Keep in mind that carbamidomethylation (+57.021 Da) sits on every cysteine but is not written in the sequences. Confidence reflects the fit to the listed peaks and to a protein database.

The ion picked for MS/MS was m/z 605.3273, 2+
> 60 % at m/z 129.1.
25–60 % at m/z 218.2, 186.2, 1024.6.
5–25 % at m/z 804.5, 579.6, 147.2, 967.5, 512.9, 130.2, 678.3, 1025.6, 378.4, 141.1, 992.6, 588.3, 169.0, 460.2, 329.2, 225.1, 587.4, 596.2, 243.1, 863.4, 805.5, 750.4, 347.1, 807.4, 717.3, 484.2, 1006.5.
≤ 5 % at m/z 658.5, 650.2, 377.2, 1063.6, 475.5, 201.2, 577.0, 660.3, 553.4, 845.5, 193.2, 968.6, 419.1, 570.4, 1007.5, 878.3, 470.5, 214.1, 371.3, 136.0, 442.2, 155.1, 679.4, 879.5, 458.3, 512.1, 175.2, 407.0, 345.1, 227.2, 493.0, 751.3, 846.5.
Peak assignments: y1 +K = 147.2, y2 +A = 218.2, y3 +E = 347.1, y4 +I = 460.2, y7 +SEK = 804.5, y8 +Y = 967.5, y9 +G = 1024.6, y9++ = 512.9, b2 +GK = 186.2, b3 +G = 243.1, b7 = 750.4, b8 +I = 863.4, b9 +E = 992.6, b10 +A = 1063.6, y1-H2O = 129.1, y2-NH3 = 201.2, y3-H2O = 329.2, y4-H2O = 442.2, y5-H2O = 570.4, y9-H2O = 1006.5, b2-NH3 = 169.0, b3-H2O = 225.1, b8-H2O = 845.5, a4 = 378.4, b7 13C = 751.3, y7 13C = 805.5, y8 13C = 968.6, y9 13C = 1025.6
Interpretation: GKGYSEKIEAK
ID confidence: 99%
Other contenders: none found
Mods: none
Calculated mass: 1208.6401 Da
Precursor error: -0.0 ppm
Share of listed intensity explained: 69%
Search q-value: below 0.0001
Protein match: 3-hydroxyacyl-CoA dehydrogenase (MSMEG_5720, A0R465)
Taxon: Mycolicibacterium smegmatis
Precursor neutral mass: 1208.640 Da
Residues the ladder does not order: G1-K2, S5-K7

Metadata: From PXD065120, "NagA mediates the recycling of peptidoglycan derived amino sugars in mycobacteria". Sample origin: Mycolicibacterium smegmatis. Sample conditions: material: whole cells; medium: Middlebrook 7H9; time: mid-exponential phase (OD600 0.8); genotype: wild type. Cleavage enzyme: trypsin. For these measurements the instrument was Orbitrap Fusion. Fragments were measured at unit resolution, so match them within 0.5 m/z.